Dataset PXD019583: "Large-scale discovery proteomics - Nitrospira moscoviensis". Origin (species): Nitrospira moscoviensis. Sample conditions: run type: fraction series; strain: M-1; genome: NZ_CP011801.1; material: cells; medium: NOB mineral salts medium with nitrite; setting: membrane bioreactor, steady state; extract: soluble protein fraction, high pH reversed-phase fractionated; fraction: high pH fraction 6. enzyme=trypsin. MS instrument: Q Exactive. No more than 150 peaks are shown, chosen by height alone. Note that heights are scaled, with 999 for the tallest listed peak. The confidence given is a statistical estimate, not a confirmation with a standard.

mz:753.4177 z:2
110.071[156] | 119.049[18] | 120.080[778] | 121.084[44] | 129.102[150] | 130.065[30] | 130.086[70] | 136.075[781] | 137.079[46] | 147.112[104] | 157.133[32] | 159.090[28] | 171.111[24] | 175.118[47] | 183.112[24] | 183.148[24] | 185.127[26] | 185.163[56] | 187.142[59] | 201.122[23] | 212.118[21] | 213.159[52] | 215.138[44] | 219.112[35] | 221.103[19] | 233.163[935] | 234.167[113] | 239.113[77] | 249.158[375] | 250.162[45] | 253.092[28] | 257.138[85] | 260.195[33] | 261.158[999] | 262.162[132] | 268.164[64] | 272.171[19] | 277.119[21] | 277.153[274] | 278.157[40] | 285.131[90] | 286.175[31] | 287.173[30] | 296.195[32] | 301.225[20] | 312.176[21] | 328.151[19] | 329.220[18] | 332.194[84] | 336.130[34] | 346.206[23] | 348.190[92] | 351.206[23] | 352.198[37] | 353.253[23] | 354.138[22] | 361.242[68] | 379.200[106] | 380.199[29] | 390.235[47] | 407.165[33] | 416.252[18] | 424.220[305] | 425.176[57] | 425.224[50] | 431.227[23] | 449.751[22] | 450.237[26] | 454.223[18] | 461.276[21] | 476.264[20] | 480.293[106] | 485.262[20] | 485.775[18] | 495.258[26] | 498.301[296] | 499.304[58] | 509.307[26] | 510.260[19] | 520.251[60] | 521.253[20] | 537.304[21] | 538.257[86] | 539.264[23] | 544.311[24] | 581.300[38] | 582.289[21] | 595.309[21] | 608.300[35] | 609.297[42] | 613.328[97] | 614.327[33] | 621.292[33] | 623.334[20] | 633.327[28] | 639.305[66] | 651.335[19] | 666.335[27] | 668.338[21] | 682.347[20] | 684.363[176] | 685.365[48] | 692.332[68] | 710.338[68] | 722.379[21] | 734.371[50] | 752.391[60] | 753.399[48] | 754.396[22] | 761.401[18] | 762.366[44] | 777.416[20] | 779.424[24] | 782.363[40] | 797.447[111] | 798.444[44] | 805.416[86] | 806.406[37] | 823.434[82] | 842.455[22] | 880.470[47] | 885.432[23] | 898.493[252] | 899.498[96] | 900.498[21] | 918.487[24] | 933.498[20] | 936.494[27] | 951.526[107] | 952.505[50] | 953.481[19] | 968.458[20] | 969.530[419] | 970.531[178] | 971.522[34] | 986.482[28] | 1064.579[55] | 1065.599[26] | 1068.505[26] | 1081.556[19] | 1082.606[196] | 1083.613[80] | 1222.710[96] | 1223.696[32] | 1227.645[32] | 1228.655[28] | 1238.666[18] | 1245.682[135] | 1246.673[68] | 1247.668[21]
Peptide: FLYLATLADHTIK 99%
PTMs: none | Molecular formula: C72H112N16O19 | Precursor error: -5.4 ppm | Explained intensity: 73% | Cleavages seen: 11 of 12 | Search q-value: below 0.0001 | Protein's organism: Nitrospira moscoviensis | Precursor neutral mass: 1504.821 Da
What each peak is: 261.16: b2; 233.16: a2; 136.08: Y immonium; 120.08: F immonium; 969.53: y9; 249.16: LY-CO internal; 424.22: b3; 498.30: y4; 277.15: LY internal; 898.49: y8; 1082.61: y10; 970.53: y9 M+1; 684.36: y6; 110.07: H immonium; 129.10: y1-H2O; 1245.68: y11; 262.16: b2 M+1; 234.17: a2 M+1; 797.45: y7; 951.53: y9-H2O; 480.29: y4-H2O; 147.11: y1; 613.33: y5; 899.50: y8 M+1; 348.19: YLA internal; 1083.61: y10 M+1; 239.11: HT internal; 130.09: y1-NH3; 361.24: y3; 268.16: LAT-H2O internal; 187.14: TL-CO internal; 499.30: y4 M+1; 425.18: ADHT internal; 952.51: y9-NH3; 425.22: b3 M+1; 685.37: y6 M+1; 390.24: LYL internal; 137.08: Y immonium M+1; 250.16: LY-CO internal M+1; 798.44: y7 M+1; 215.14: TL internal; 121.08: F immonium M+1; 278.16: LY internal M+1; 352.20: HTI internal; 336.13: DHT-H2O internal; 614.33: y5 M+1; 260.20: y2; 157.13: LA-CO internal; 286.18: LAT internal; 253.09: DH internal; 185.13: LA internal; 509.31: a4; 354.14: DHT internal; 449.75: y8++; 900.50: y8 M+2; 461.28: LYLA internal; 537.30: b4; 476.26: y9-H2O++; 221.10: HT-H2O internal